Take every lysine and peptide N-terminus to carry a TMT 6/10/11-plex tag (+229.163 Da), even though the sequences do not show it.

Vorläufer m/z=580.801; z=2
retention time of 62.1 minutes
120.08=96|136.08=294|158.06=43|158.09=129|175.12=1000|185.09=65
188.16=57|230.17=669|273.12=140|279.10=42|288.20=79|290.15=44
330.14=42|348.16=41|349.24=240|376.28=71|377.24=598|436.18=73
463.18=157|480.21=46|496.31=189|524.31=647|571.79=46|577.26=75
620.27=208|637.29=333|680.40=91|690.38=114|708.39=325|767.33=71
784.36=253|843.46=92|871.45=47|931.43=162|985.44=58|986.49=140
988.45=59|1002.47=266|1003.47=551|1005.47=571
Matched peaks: y1 +R 175.12; y2 +D 290.15; y5 +PSY 637.29; y6 +F 784.36; b1 +F 377.24; b2 +F 524.31; b4 +PS 708.39; b5 +Y 871.45; b6 +D 986.49; y1-NH3 158.09; y2-NH3 273.12; y3-NH3 436.18; y5-NH3 620.27; y6-NH3 767.33; b4-H2O 690.38; a1 349.24; a2 496.31; a4 680.40; a5 843.46; parent-H2O²⁺ 571.79; internal-PS 185.09; internal-YD 279.10; internal-PSY-H2O 330.14; internal-PSY 348.16; internal-PSYD 463.18; immonium F 120.08; immonium Y 136.08; intact tag 230.17
Candidates:
1. FFPSYDR: secure, 99%
PTMs: only the fixed ones
Elemental formula: C53[13C]4H78N11[15N]O14
Monoisotopic mass: 1159.5865 Da
Matched intensity: 75%
Cleavages seen: 5 of 6
Stretches of unproven order: P3-S4

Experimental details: Taxon: Drosophila melanogaster. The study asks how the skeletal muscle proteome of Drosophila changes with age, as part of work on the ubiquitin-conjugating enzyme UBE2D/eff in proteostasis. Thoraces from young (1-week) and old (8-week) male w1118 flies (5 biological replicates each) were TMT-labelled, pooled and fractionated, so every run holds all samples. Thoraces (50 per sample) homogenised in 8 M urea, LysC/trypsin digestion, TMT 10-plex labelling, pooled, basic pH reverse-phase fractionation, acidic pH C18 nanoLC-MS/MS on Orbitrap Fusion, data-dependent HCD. Conditions of this sample: run type: fraction series; strain: w1118; material: thorax (skeletal muscle), male; mixed conditions: age 1 week and 8 weeks; fraction: 7. The proteins had been digested by trypsin. Precursors were fragmented using HCD; instrument: Orbitrap Fusion.